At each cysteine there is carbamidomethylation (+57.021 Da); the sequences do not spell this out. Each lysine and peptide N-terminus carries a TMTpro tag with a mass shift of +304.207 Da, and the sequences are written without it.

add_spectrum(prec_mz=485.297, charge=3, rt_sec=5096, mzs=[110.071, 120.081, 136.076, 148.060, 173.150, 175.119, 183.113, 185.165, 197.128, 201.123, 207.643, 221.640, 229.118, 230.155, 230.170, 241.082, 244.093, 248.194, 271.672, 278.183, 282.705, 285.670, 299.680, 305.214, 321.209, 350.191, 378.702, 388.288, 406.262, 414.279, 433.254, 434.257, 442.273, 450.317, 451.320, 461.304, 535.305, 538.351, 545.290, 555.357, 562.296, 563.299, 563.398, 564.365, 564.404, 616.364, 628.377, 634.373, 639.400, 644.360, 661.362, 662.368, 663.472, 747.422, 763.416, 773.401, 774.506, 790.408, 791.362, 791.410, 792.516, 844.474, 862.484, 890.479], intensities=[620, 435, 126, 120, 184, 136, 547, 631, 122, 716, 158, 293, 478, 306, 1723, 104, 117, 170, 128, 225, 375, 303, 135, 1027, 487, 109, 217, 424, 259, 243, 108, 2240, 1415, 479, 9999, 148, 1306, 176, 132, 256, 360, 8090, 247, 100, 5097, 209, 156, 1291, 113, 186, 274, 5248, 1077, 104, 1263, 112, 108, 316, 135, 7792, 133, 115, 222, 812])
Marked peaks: 451.320 y1 +K, 564.404 y2 +L, 282.705 y2++, 663.472 y3 +V, 792.516 y4 +E, 434.257 b1 +E, 563.299 b2 +E, 662.368 b3 +V, 791.410 b4 +E, 890.479 b5 +V, 774.506 y4-H2O, 545.290 b2-H2O, 644.360 b3-H2O, 773.401 b4-H2O, 406.262 a1, 535.305 a2, 634.373 a3, 763.416 a4, 862.484 a5, 201.123 int EV-CO, 229.118 int EV, 305.214 whole tag
Sequences that fit:
1) EEVEVLK, 98%
Bond coverage: 6 of 6; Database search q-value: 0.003; Neutral mass: 1452.869 Da; Residues the ladder does not order: none

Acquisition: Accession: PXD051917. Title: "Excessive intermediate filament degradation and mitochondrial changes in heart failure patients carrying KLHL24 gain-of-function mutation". Species: Homo sapiens. Protease for the digest: trypsin. Instrument used: Orbitrap Exploris 480. Fragmentation used: HCD.